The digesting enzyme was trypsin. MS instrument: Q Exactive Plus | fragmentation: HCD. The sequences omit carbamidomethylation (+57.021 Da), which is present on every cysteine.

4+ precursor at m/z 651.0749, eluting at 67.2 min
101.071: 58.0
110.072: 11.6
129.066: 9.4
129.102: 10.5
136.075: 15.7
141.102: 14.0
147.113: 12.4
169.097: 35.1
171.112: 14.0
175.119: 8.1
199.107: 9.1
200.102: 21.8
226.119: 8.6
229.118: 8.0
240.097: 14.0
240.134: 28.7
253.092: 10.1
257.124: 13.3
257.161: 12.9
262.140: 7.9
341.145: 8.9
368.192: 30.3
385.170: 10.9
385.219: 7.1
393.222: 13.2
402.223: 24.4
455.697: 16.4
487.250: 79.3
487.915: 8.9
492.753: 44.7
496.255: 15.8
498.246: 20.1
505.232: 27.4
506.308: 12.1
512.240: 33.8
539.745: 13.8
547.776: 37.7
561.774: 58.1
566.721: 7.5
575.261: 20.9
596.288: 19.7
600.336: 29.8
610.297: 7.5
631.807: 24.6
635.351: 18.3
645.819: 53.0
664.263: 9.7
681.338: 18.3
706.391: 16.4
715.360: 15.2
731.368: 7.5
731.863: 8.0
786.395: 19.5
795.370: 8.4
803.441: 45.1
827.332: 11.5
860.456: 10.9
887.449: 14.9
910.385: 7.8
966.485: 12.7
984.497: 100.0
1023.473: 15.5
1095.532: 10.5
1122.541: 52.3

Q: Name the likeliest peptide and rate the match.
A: HDEKDAVDIVPAAQQPTADLPQDK [0.99]

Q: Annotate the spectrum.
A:
m/z 101.071: imm. Q
m/z 110.072: imm. H
m/z 129.102: y1-H2O
m/z 141.102: int PA-CO
m/z 147.113: y1
m/z 169.097: int PA
m/z 171.112: int AV
m/z 199.107: int PT
m/z 200.102: int AQ
m/z 226.119: int QP
m/z 229.118: int DI
m/z 240.134: int PAA
m/z 253.092: b2
m/z 257.124: int QQ
m/z 262.140: y2
m/z 341.145: int PQD
m/z 368.192: int PAAQ
m/z 385.170: int PTAD
m/z 455.697: b8 2+
m/z 487.250: y4
m/z 492.753: y9 2+
m/z 512.240: b9 2+
m/z 547.776: y10-H2O 2+
m/z 561.774: b10 2+
m/z 600.336: y5
m/z 610.297: b11 2+
m/z 645.819: b12 2+
m/z 681.338: b13 2+
m/z 715.360: y6
m/z 731.368: y14-H2O 2+
m/z 731.863: y14-NH3 2+
m/z 786.395: y7
m/z 795.370: b7
m/z 887.449: y8
m/z 910.385: b8
m/z 966.485: y9-H2O
m/z 984.497: y9
m/z 1023.473: b9
m/z 1095.532: y10-NH3
m/z 1122.541: b10

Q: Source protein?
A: Uncharacterized protein (MARPO_0081s0068, A0A2R6WKH0), residues 5082 to 5105.

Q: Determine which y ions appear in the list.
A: y1, y2, y4, y5, y6, y7, y8 and y9.

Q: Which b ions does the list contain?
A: b2, b7, b8, b9, b10, b11, b12 and b13.

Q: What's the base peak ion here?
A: The peak at m/z 984.497 comes from y9, that is, the last 9 residues (PTADLPQDK), charge 1+.